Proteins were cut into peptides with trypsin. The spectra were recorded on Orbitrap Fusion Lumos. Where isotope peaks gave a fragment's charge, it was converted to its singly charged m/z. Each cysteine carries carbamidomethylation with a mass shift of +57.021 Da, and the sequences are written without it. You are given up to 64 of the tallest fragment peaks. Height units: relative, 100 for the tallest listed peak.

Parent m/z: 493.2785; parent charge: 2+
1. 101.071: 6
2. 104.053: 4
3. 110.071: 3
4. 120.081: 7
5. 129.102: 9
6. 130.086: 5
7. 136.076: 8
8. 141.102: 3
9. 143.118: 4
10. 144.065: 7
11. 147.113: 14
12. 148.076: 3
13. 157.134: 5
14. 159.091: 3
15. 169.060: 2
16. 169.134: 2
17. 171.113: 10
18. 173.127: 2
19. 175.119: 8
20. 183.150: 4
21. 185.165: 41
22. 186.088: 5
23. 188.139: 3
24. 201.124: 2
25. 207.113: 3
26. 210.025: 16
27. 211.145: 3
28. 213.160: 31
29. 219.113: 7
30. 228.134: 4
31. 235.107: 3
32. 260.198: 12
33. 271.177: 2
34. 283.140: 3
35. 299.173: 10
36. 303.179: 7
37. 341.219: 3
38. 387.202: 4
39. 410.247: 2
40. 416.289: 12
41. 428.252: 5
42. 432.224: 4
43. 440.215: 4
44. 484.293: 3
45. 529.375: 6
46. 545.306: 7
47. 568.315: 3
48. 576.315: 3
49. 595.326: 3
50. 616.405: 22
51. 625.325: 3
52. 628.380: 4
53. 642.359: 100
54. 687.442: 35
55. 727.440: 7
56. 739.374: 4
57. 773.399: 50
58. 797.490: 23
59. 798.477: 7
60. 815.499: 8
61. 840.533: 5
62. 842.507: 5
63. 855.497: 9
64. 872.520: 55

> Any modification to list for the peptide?
No, none to report.

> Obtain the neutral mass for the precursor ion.
By the relation M = (m/z − 1.00728) × 2, M is 984.542 Da.

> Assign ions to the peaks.
175.119 (y1); 303.179 (y2); 432.224 (y3); 545.306 (y4); 642.359 (y5); 773.399 (y6); 387.202 (y6 2+); 213.160 (b2); 625.325 (y5-NH3); 185.165 (a2); 101.071 (imm(Q)); 104.053 (imm(M))

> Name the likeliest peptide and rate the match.
VIMPLEQR [high, 99%]

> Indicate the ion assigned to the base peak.
What appears at m/z 642.359 is y5, namely the last 5 residues (PLEQR), charge 1+.

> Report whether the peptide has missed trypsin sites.
Missed sites: 0.

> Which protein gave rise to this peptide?
Melanoma-associated antigen 11 (MAGEA11, P43364, Homo sapiens), residues 109 to 116.